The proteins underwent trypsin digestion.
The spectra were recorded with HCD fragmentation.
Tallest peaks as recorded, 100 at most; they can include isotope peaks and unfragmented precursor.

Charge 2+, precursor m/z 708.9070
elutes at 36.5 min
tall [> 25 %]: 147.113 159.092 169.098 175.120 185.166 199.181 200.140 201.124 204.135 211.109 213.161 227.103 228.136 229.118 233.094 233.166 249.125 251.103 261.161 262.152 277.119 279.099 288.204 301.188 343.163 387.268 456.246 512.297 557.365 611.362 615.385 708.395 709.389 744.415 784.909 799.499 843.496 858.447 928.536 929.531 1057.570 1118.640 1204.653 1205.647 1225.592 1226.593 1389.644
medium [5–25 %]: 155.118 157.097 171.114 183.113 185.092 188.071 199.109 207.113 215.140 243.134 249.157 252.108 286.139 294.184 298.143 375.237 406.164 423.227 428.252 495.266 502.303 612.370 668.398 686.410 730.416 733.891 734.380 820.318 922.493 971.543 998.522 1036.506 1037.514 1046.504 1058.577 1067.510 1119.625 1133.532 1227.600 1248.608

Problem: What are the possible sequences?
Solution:
* VLFEEIEPTLVK: 99%

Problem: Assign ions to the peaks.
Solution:
m/z 147.113: y1
m/z 557.365: y5
m/z 686.410: y6
m/z 799.499: y7
m/z 928.536: y8
m/z 1057.570: y9
m/z 1204.653: y10
m/z 213.161: b2
m/z 668.398: y6-H2O
m/z 185.166: a2
m/z 1058.577: y9+i
m/z 1205.647: y10+i

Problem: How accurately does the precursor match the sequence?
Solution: From the calculated m/z, 708.9029, an error of +5.8 ppm follows.